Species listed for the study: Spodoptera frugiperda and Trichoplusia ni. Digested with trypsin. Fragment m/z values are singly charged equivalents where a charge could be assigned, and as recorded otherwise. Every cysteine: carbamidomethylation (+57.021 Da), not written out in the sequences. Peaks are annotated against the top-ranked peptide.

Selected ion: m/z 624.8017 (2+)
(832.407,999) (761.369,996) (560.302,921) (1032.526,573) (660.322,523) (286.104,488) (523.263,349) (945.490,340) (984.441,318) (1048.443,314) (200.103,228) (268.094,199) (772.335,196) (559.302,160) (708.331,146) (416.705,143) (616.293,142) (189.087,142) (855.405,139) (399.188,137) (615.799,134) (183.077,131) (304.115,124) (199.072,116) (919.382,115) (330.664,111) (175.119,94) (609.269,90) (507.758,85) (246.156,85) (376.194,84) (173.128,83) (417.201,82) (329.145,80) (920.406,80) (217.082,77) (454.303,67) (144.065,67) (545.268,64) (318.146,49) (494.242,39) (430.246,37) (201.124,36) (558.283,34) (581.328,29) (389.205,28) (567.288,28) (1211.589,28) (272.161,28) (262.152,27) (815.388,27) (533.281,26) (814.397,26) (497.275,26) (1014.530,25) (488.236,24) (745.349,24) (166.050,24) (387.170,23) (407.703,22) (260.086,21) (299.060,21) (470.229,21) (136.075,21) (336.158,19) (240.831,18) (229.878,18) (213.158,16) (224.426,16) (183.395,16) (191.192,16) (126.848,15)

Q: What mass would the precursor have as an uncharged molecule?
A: Mass (neutral) 1247.589 Da, computed as (m/z − 1.00728) × 2.

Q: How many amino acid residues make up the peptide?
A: It has 11 residues.

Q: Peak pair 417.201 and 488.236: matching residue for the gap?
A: Gap of 71.035 observed, consistent with residue mass 71.037 for alanine (A).

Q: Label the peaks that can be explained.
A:
175.119 → y1 +R
262.152 → y2 +S
376.194 → y3 +N
523.263 → y4 +F
660.322 → y5 +H
330.664 → y5^2
761.369 → y6 +T
832.407 → y7 +A
416.705 → y7^2
945.490 → y8 +L
1032.526 → y9 +S
567.288 → y10^2 +T
217.082 → b2 +DT
304.115 → b3 +S
417.201 → b4 +L
488.236 → b5 +A
814.397 → y7-H2O
815.388 → y7-NH3
407.703 → y7-H2O^2
507.758 → y9-H2O^2
558.283 → y10-H2O^2
199.072 → b2-H2O
286.104 → b3-H2O
399.188 → b4-H2O
470.229 → b5-H2O
708.331 → b7-H2O
855.405 → b8-H2O
189.087 → a2
389.205 → a4
615.799 → precursor-H2O^2
616.293 → precursor-NH3^2
173.128 → internal SL-CO
201.124 → internal SL
272.161 → internal SLA

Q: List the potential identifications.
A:
1. DTSLATHFNSR (0.99)

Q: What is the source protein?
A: HECT-type E3 ubiquitin transferase (LOC118262707, A0A9R0CUZ7, Spodoptera frugiperda), residues 1211 to 1221 (shared; other genes: 2).